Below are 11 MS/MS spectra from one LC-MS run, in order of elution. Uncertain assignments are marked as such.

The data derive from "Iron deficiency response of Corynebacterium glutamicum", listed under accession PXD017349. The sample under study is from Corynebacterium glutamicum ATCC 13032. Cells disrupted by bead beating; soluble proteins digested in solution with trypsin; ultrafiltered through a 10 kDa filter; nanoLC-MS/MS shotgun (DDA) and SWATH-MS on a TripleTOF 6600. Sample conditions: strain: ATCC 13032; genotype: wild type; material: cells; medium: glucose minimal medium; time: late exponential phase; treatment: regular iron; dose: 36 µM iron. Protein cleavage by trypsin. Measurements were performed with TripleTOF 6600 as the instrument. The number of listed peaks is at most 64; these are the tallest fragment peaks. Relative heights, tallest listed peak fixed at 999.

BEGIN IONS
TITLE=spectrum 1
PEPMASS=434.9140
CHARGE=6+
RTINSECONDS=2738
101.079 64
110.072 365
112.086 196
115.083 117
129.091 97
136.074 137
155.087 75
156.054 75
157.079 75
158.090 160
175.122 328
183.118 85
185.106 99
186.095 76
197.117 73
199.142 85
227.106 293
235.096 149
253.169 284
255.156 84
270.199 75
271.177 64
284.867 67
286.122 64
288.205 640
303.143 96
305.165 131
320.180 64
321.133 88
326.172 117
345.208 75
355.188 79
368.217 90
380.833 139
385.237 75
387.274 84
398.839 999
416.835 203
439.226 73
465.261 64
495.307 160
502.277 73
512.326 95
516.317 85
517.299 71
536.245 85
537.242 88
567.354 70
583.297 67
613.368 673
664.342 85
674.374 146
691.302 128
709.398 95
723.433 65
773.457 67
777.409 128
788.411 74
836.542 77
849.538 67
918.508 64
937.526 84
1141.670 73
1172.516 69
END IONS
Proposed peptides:
- RYRESIILRPQQISNHPEVIR	probable, 90%
Formula: C114H190N38O32; Precursor error: -0.2 ppm; Backbone bonds with an ion: 6 of 20; Protein: Acetyl-CoA hydrolase (Cgl2569, Q8NMK4); Residues: 342-362; Precursor neutral mass: 2603.440 Da; Order not fixed by the main ion series: R1-I7, L8-H16
Ion assignments:
imm(H) 110.07
imm(Y) 136.07
y(1)-NH3 158.09
y(1) 175.12
y(2)-NH3 271.18
y(2) 288.21
b(2)-NH3 303.14
internal PEV 326.17
y(3) 387.27
internal LRPQ 495.31
y(4) 516.32
y(5) 613.37
b(6)-NH3 788.41
b(7) 918.51

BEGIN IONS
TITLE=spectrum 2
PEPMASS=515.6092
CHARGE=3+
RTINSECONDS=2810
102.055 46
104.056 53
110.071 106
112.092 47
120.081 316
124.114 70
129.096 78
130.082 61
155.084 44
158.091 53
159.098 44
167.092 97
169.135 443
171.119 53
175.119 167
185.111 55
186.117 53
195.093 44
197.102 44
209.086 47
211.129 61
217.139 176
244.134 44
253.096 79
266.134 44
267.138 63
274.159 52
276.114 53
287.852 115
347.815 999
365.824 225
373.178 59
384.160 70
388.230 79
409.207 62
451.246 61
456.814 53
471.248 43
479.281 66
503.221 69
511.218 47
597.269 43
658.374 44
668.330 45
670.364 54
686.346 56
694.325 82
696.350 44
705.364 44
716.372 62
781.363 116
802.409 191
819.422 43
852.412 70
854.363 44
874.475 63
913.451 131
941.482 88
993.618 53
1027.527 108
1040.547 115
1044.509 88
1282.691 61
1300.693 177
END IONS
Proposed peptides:
- LMGSVVRGEIDNVR	probable, 90%
Formula: C64H113N21O21S; Precursor error: -5.4 ppm; Backbone bonds with an ion: 5 of 13; Protein: tRNA (guanine-N(7)-)-methyltransferase (trmB, Q8NLS3); Residues: 117-130; Precursor neutral mass: 1543.806 Da; Order not fixed by the main ion series: G3-R7, G8-D11, N12-V13
Ion assignments:
imm(E) 102.06
y(1)-NH3 158.09
y(1) 175.12
a(2) 217.14
a(3) 274.16
y(3) 388.23
y(8)-NH3 2+ 471.25
y(13) 2+ 716.37
y(7) 802.41
y(8)-NH3 941.48
y(9)-NH3 1040.55
y(12)-H2O 1282.69
y(12) 1300.69

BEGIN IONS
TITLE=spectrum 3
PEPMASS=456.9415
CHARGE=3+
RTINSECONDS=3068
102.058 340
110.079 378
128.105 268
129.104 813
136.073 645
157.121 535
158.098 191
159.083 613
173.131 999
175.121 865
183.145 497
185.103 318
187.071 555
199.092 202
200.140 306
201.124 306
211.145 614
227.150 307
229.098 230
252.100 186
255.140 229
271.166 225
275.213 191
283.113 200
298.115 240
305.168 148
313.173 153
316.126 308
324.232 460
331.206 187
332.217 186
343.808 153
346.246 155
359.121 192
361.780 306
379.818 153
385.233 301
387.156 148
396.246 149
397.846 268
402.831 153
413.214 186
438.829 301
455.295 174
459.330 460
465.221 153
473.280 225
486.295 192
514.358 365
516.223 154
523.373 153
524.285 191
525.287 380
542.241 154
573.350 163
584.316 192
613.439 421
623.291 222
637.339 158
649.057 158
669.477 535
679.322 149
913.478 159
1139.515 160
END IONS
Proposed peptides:
- TVDAEALPIIAKK	probable, 90%
Formula: C62H109N15O19; Precursor error: +0.2 ppm; Backbone bonds with an ion: 6 of 12; Protein: 4-hydroxy-3-methylbut-2-en-1-yl diphosphate synthase (flavodoxin) (ispG, Q8NP12); Residues: 62-74; Precursor neutral mass: 1367.803 Da; Order not fixed by the main ion series: T1-V2, D3-E5, A6-L7, P8-I9
Ion assignments:
y(1)-H2O 129.10
a(2) 173.13
b(2) 201.12
y(2) 275.21
y(3) 346.25
y(4) 459.33
b(5) 516.22
y(6) 669.48

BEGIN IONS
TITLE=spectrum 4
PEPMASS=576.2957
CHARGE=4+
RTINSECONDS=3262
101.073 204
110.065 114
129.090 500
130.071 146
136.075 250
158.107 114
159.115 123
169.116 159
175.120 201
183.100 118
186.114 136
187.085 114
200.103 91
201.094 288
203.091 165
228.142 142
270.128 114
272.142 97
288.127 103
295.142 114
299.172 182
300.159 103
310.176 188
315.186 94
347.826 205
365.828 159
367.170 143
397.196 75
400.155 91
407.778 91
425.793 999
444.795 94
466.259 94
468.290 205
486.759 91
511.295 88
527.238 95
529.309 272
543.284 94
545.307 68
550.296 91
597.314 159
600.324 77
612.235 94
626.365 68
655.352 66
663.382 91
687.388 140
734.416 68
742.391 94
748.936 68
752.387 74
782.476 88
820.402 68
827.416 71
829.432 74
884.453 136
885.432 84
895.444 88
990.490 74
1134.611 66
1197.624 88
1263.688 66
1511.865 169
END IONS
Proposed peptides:
- GAEAALDYGEKFDHIRPASVR	possible, 60%
- something unlisted	possible, 40%
Precursor neutral mass: 2301.154 Da
Ion assignments:
a(2) 101.07
imm(Y) 136.08
y(1) 175.12
y(8) 2+ 468.29
y(5)-H2O 511.30
y(5) 529.31
y(15) 3+ 597.31
y(11) 2+ 663.38
y(14)-NH3 2+ 829.43
y(15) 2+ 895.44

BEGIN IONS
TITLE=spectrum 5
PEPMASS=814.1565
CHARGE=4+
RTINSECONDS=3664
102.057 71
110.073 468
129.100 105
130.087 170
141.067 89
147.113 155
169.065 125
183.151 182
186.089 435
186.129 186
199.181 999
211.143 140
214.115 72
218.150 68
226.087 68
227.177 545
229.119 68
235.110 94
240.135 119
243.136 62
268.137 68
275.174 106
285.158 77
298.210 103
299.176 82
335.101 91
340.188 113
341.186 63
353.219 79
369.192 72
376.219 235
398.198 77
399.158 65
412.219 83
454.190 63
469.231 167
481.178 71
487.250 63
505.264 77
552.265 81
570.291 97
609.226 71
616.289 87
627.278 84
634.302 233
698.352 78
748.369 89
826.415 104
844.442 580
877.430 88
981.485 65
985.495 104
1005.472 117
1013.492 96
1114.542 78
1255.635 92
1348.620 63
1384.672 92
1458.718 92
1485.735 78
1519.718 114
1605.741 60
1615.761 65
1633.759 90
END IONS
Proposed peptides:
- LIANVENGNTELEGLRASYNNHPIEETGAK	probable, 90%
Formula: C138H221N41O50; Precursor error: -1.3 ppm; Backbone bonds with an ion: 11 of 29; Protein: Ketol-acid reductoisomerase (NADP(+)) (ilvC, Q57179); Residues: 292-321; Precursor neutral mass: 3252.597 Da; Order not fixed by the main ion series: N4-T10, E11-N21, P23-I24
Ion assignments:
imm(H) 110.07
y(1)-NH3 130.09
y(1) 147.11
internal PI-CO 183.15
a(2) 199.18
internal PI 211.14
y(2) 218.15
b(2) 227.18
internal VE 229.12
internal EL 243.14
y(3) 275.17
internal ANV 285.16
b(3) 298.21
internal PIE 340.19
y(4) 376.22
internal PIEE 469.23
y(5)-H2O 487.25
y(5) 505.26
y(6)-H2O 616.29
y(6) 634.30
y(8)-H2O 826.42
y(8) 844.44
y(9) 981.49
y(20) 2+ 1114.54

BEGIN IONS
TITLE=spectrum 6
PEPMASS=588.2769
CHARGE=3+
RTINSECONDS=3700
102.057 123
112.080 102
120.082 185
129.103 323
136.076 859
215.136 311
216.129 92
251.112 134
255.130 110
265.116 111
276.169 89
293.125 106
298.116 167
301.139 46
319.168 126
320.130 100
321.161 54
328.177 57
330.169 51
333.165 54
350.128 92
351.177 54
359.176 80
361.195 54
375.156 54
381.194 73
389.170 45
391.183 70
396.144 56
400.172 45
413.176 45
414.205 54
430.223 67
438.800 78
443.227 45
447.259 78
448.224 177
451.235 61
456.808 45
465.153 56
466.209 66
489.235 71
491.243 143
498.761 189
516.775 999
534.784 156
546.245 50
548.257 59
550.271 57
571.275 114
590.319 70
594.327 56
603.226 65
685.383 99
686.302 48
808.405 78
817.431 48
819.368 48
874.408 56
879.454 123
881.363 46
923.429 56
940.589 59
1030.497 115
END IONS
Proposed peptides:
- ELYEADYADVFKGDK	probable, 90%
Formula: C80H115N17O28; Precursor error: -0.5 ppm; Backbone bonds with an ion: 4 of 14; Protein: Aconitate hydratase A (acn, Q8NQ98); Residues: 645-659; Precursor neutral mass: 1761.809 Da; Order not fixed by the main ion series: E1-Y7, D9-V10, K12-K15
Ion assignments:
a(1) 102.06
imm(F) 120.08
y(1)-H2O 129.10
imm(Y) 136.08
a(2) 215.14
y(4)-NH3 430.22
y(4) 447.26
y(5) 594.33
y(7) 808.41
y(8) 879.45

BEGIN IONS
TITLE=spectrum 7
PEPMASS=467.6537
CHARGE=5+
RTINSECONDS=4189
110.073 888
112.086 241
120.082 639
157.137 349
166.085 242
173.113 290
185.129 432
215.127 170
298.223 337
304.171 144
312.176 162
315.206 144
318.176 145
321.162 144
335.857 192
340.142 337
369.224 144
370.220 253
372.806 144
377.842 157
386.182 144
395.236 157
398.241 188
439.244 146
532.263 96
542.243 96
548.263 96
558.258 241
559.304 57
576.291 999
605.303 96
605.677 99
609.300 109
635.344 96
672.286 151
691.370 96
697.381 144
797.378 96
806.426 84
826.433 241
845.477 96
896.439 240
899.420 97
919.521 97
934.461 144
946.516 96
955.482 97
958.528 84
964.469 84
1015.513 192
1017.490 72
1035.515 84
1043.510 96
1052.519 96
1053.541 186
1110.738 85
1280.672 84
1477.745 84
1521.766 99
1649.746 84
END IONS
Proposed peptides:
- IALAPFAELERAPEHIHTYR	probable, 90%
Formula: C107H164N30O29; Precursor error: +1.7 ppm; Backbone bonds with an ion: 6 of 19; Protein: DNA 3'-5' helicase (Cgl0816, Q8NS63); Residues: 30-49; Precursor neutral mass: 2333.232 Da; Order not fixed by the main ion series: I1-A2, L3-E8, L9-A12, H15-I16, H17-R20
Ion assignments:
imm(H) 110.07
imm(R-NH3) 112.09
imm(F) 120.08
b(2) 185.13
y(2)-NH3 321.16
y(4) 576.29
y(6) 826.43
y(7) 955.48
y(8)-NH3 1035.52
y(8) 1052.52
y(12) 1521.77

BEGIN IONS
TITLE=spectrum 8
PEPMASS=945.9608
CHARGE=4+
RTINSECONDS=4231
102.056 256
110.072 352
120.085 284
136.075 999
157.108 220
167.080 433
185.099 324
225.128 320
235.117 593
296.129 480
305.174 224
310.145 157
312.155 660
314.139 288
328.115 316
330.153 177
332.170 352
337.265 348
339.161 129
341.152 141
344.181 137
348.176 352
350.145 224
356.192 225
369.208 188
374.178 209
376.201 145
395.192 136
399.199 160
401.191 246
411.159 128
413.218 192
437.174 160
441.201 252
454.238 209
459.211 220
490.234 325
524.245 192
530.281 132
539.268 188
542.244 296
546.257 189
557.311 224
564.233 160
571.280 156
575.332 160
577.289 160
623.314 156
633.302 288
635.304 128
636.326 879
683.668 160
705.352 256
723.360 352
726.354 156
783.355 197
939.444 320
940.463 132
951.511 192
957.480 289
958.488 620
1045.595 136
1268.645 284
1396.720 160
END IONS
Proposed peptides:
- KVVFTSSGGSIYGEPSEFPVDETVPVDPHSPYAASK	possible, 60%
- something unlisted	possible, 40%
Precursor neutral mass: 3779.814 Da
Ion assignments:
imm(E) 102.06
imm(H) 110.07
imm(Y) 136.08
internal PVD 312.16
internal DPH 350.15
internal PVDE 441.20
internal PVDET 542.24
y(11)-H2O 2+ 577.29
internal PVDPHS 633.30
y(6) 636.33
y(7)-H2O 705.35
y(7) 723.36
y(14)-NH3 2+ 726.35
y(9)-NH3 940.46
y(9) 957.48
y(12) 1268.65

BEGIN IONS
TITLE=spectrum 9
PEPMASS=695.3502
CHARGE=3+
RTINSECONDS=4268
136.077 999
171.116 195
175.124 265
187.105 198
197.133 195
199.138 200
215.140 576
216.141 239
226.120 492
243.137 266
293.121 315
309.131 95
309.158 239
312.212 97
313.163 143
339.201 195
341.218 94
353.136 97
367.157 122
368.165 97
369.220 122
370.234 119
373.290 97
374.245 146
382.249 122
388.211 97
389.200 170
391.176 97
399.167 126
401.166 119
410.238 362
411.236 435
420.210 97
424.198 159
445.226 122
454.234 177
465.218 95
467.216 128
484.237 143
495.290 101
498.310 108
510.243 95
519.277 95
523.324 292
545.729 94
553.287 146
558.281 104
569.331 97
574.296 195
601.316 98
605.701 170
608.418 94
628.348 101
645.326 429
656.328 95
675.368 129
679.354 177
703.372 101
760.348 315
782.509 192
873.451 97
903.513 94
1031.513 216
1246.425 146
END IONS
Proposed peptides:
- LLDPTAVMPDGTIDAEAAQR	probable, 90%
Formula: C88H146N24O32S; Precursor error: +1.5 ppm; Backbone bonds with an ion: 5 of 19; Protein: Superfamily II DNA/RNA helicases, SNF2 family (Cgl0739, Q8NSD7); Residues: 292-311; Precursor neutral mass: 2083.029 Da; Order not fixed by the main ion series: L1-D10, G11-T12, E16-R20
Ion assignments:
y(5) 574.30
y(6) 645.33
y(7) 760.35
y(8) 873.45
y(10) 1031.51

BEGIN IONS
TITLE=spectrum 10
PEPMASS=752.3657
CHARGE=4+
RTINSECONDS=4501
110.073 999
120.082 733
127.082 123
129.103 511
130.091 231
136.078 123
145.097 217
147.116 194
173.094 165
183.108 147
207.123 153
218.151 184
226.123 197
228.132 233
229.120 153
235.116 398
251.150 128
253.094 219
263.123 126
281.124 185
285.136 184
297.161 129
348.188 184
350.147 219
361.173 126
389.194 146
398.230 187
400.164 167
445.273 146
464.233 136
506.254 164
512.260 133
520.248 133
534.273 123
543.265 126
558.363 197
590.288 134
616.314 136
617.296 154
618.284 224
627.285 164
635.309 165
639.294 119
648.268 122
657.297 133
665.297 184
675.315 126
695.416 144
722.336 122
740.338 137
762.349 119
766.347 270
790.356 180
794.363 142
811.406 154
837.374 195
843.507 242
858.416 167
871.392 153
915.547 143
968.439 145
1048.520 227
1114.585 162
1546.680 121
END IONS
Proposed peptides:
- ATSGDNKYMQTPHDLATAFDFHINLAK	probable, 90%
Formula: C133H200N36O42S; Precursor error: -0.2 ppm; Backbone bonds with an ion: 9 of 26; Protein: Acetyl-CoA hydrolase (Cgl2569, Q8NMK4); Residues: 481-507; Precursor neutral mass: 3005.434 Da; Order not fixed by the main ion series: A1-T2, S3-Y8, M9-D14, L15-D20, N24-L25
Ion assignments:
imm(H) 110.07
imm(F) 120.08
y(1)-H2O 129.10
imm(Y) 136.08
a(2) 145.10
y(1) 147.12
b(2) 173.09
y(2) 218.15
internal PHD 350.15
internal DFH 400.16
y(4) 445.27
internal FHIN 512.26
internal PHDLA 534.27
y(5) 558.36
b(7)-NH3 657.30
y(6) 695.42
b(20) 3+ 722.34
b(8) 837.37
b(14) 1546.68

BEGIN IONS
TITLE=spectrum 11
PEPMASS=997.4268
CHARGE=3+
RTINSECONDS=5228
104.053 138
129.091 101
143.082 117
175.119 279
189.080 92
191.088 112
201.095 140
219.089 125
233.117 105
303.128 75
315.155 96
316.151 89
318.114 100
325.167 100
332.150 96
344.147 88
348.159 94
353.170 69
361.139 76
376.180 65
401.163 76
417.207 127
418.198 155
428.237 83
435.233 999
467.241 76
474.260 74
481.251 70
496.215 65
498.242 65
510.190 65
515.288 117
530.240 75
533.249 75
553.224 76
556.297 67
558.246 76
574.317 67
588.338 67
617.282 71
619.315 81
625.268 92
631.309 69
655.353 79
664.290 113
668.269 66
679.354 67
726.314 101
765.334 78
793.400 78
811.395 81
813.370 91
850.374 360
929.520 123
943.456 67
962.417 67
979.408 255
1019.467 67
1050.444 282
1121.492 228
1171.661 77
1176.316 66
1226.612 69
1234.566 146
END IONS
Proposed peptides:
- SMMGEVTELSETTMNDLAAEGENDPYR	probable, 90%
Formula: C121H192N32O50S3; Precursor error: -1.4 ppm; Backbone bonds with an ion: 7 of 26; Protein: Ribonuclease J (rnj, P54122); Residues: 643-669; Precursor neutral mass: 2989.259 Da; Order not fixed by the main ion series: S1-D16, G21-D24, P25-Y26
Ion assignments:
imm(M) 104.05
y(1) 175.12
y(3) 435.23
y(7) 850.37
y(8) 979.41
y(9) 1050.44
y(10) 1121.49
y(11) 1234.57